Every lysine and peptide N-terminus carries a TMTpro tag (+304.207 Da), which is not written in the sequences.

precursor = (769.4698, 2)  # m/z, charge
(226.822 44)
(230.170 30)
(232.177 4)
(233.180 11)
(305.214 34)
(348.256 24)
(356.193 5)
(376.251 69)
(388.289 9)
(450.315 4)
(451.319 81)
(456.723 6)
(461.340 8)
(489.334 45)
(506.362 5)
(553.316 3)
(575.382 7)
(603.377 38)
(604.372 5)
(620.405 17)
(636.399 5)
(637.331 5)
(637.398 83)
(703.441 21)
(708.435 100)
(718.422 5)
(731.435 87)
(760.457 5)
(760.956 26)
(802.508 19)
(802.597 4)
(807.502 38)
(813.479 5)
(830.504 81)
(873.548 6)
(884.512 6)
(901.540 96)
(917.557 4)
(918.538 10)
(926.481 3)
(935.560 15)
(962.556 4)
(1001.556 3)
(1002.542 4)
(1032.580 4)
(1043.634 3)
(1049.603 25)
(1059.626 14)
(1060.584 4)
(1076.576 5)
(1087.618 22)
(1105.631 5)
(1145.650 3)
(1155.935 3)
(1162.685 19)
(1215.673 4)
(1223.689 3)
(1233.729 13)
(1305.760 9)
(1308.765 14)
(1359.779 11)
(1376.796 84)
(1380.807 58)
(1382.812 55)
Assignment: ALNQVAWK (almost certain)
Precursor mass error: -1.5 ppm; Share of listed intensity explained: 69%; From protein: Vitamin B12-dependent ribonucleotide reductase (nrdJ, Q6MNP6); Order taken from the database: none
Annotated peaks:
* 305.21 = whole tag
* 348.26 = a1
* 356.19 = LNQ internal
* 376.25 = b1
* 451.32 = y1
* 461.34 = a2
* 489.33 = b2
* 575.38 = a3
* 603.38 = b3
* 637.40 = y2
* 703.44 = a4
* 708.44 = y3
* 731.44 = b4
* 760.46 = parent-H2O 2+
* 760.96 = parent-NH3 2+
* 802.51 = a5
* 807.50 = y4
* 813.48 = b5-NH3
* 830.50 = b5
* 873.55 = a6
* 884.51 = b6-NH3
* 901.54 = b6
* 918.54 = y5-NH3
* 935.56 = y5
* 1032.58 = y6-NH3
* 1049.60 = y6
* 1059.63 = a7
* 1087.62 = b7
* 1162.69 = y7

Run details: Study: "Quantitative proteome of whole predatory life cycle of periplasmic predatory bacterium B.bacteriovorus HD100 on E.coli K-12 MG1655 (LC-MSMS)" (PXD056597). This sample is of Bdellovibrio bacteriovorus HD100 origin. Recorded for this sample: strain: HD100 and K-12 MG1655; material: cell pellet; genotype: wild type; medium: Ca/HEPES buffer. Digested with trypsin. The spectra were recorded on Orbitrap Fusion Lumos.